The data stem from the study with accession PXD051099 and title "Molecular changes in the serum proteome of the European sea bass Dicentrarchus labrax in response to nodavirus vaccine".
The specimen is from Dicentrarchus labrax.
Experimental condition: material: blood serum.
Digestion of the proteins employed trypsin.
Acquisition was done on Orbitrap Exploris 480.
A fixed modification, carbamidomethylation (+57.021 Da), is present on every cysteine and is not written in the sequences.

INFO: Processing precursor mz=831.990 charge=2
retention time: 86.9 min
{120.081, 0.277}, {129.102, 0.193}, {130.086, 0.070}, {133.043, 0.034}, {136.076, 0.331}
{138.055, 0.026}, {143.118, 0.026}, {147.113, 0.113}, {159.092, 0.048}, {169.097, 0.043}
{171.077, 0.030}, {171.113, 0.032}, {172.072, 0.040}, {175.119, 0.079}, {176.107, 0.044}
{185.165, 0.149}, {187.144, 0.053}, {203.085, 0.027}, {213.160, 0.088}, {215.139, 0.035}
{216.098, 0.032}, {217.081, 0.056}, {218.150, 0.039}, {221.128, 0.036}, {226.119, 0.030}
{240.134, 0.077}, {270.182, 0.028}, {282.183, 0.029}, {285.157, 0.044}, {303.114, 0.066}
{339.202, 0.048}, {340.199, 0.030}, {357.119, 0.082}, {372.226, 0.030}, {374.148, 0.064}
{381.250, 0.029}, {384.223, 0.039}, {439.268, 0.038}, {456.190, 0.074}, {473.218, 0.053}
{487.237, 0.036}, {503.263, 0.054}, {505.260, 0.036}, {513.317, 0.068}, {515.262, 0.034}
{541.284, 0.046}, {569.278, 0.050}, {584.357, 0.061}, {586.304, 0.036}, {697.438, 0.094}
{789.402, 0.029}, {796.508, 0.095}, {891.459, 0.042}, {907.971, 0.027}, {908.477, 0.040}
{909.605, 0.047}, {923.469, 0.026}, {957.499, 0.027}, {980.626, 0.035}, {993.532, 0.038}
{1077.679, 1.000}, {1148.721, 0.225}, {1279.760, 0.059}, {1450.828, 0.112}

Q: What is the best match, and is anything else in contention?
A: VIGNMAPALVLAGPALR - 99%

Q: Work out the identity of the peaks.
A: 143.118 [int. IG-CO], 169.097 [int. AP], 171.113 [int. IG], 172.072 [int. GN], 175.119 [y1+], 185.165 [a2+], 203.085 [int. MA], 213.160 [b2+], 226.119 [int. AGP], 240.134 [int. APA], 270.182 [b3+], 282.183 [int. PAL], 285.157 [int. IGN], 303.114 [int. GNM], 339.202 [int. LAGP], 374.148 [int. GNMA], 381.250 [int. PALV], 384.223 [b4+], 439.268 [y4-NH3+], 513.317 [y5+], 515.262 [b5+], 569.278 [b6-NH3+], 584.357 [y6+], 586.304 [b6+], 697.438 [y7+], 796.508 [y8+], 909.605 [y9+], 980.626 [y10+], 1077.679 [y11+], 1148.721 [y12+], 1279.760 [y13+], 1450.828 [y15+]

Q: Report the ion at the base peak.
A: The ion y11+ gives the peak at m/z 1077.679; it corresponds to the last 11 residues (PALVLAGPALR), charge 1+.

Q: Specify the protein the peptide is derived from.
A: Vitellogenin domain-containing protein (apobb.1, A0A8C4GX89), residues 474 to 490; the same sequence is also encoded elsewhere (other genes: 1).

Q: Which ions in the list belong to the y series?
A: y1, y5, y6, y7, y8, y9, y10, y11, y12, y13 and y15.

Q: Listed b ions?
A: b2, b3, b4, b5 and b6.